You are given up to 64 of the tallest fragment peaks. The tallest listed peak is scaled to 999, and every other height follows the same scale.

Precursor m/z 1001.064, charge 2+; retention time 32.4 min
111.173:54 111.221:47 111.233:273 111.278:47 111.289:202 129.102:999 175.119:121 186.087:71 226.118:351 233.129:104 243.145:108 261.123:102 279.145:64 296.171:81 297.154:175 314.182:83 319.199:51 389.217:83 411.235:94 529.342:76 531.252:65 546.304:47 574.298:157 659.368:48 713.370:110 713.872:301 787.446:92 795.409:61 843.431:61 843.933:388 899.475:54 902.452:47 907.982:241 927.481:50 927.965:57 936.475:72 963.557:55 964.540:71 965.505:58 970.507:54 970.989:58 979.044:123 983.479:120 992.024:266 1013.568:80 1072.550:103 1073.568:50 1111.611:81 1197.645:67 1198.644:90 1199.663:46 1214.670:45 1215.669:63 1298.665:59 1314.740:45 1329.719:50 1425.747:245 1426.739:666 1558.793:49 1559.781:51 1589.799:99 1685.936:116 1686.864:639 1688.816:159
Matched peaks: y(1) (175.119), y(9) (1013.568), y(11) (1215.669), y(12) (1314.740), b(11) (1214.670), y(8)-NH3 (899.475), y(11)-NH3 (1198.644), b(11)-NH3 (1197.645)
Potential peptides:
1) FVNGLRVTTPEAISIVER [0.90]
Matched intensity: 7%
Cleavages seen: 5 of 17
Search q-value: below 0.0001
Protein: Acetylglutamate kinase (argB, B2URE3)
Observed mass: 2000.113 Da
Apparently also in the isolation window: ANKPYPMSFFMRPITAK, 2+, precursor 1000.02. Ions: b(2) (186.087), y(3) (319.199), y(5) (529.342), y(8) (963.557), y(12) (1425.747)

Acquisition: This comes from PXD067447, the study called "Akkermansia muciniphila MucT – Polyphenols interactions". Sampled organism(s): Akkermansia muciniphila ATCC BAA-835. Experimental condition: strain: MucT (ATCC BAA-835); material: cells; medium: basal medium; treatment: vehicle control; time: 21 h. enzyme=trypsin. Measured on Orbitrap Exploris 480 (HCD).